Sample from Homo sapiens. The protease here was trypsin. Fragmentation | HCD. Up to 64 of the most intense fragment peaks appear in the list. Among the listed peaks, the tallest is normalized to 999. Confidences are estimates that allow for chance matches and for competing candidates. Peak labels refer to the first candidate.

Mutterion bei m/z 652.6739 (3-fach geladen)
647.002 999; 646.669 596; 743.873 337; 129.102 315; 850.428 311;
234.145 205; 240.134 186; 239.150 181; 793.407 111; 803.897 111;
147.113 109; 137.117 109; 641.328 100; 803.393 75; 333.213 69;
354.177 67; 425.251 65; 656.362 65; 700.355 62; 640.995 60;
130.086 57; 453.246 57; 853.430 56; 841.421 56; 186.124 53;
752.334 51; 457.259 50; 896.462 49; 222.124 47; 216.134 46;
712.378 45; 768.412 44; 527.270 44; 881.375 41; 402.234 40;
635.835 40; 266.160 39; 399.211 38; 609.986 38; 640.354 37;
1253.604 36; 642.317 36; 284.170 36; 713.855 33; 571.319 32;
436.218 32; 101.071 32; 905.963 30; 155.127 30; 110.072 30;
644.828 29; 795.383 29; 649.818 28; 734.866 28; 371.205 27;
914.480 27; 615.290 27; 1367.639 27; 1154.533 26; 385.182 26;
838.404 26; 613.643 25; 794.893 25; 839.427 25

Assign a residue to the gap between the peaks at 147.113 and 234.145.
Gap: 87.032 | Match: serine (S) | Residue mass: 87.032

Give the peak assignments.
101.071 -> a1 | 129.102 -> y1-H2O | 130.086 -> y1-NH3 | 147.113 -> y1 | 216.134 -> y2-H2O | 234.145 -> y2 | 239.150 -> b2-H2O | 240.134 -> b2-NH3 | 333.213 -> y3 | 354.177 -> b3-NH3 | 371.205 -> b3 | 453.246 -> b4-NH3 | 457.259 -> y8++ | 571.319 -> y10++ | 609.986 -> y16+++ | 635.835 -> y11++ | 642.317 -> b11-NH3++ | 646.669 -> precursor-H2O+++ | 647.002 -> precursor-NH3+++ | 656.362 -> y6 | 700.355 -> y12++ | 734.866 -> y13-H2O++ | 743.873 -> y13++ | 793.407 -> y14++ | 803.393 -> b14-H2O++ | 803.897 -> b14-H2O++ iso1 | 841.421 -> y15-H2O++ | 850.428 -> y15++ | 853.430 -> b15-NH3++ | 905.963 -> y16-NH3++ | 914.480 -> y16++

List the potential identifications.
QKNVSEELDRTPPEVSK
Chance of being right: 0.99